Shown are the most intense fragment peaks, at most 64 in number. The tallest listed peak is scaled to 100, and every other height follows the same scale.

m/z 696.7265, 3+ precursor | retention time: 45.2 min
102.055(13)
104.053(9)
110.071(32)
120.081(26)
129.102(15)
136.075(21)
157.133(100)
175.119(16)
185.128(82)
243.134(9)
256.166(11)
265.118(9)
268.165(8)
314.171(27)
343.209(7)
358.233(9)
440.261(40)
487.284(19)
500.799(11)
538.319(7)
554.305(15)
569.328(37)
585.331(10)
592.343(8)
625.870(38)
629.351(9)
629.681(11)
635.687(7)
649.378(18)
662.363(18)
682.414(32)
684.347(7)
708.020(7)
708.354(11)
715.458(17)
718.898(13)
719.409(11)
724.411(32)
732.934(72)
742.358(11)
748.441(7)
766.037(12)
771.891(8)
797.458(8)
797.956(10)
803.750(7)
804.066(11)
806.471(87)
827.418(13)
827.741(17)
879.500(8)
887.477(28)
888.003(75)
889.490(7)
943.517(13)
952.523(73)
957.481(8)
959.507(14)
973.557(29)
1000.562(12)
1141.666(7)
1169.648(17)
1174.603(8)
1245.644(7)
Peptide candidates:
1. ALEYFTLIHAVDSLRLAR, probability 99%
Mods: none; Theoretical neutral mass: 2087.1528 Da; Precursor error: +2.3 ppm; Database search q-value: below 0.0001; Protein match: Pyridoxal phosphate homeostasis protein (Amuc_1763, B2UMM5); Order taken from the database: A1-L2, A10-D12, S13-A17
Explained peaks:
157.133: a2
806.471: y14^2+
185.128: b2
888.003: y15^2+
952.523: y16^2+
732.934: y13^2+
625.870: y11^2+
569.328: y10^2+
110.071: immonium H
682.414: y12^2+
314.171: b3
120.081: immonium F
136.075: immonium Y
715.458: y6
175.119: y1
102.055: immonium E
943.517: y16-H2O^2+
500.799: y9^2+
797.956: y14-NH3^2+
358.233: y6^2+
243.134: int. LE
797.458: y14-H2O^2+
Another precursor seems to contribute: LAALFDEHGALDRLQGFVSGHACALYGLNPPAR/5 at m/z 696.76, with b3 256.166, y3 343.209, y4 440.261, y5 554.305, y7 724.411, y8 887.477, y9 1000.562, y11 1174.603, y12 1245.644

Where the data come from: The sample comes from Akkermansia muciniphila ATCC BAA-835. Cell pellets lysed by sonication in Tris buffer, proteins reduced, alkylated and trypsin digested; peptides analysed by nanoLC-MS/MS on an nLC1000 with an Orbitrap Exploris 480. Conditions of this sample: strain: MucT (ATCC BAA-835); material: cells; medium: basal medium; treatment: vehicle control; time: 21 h. Proteolytic enzyme: trypsin. Fragmentation by HCD; spectra measured on Orbitrap Exploris 480.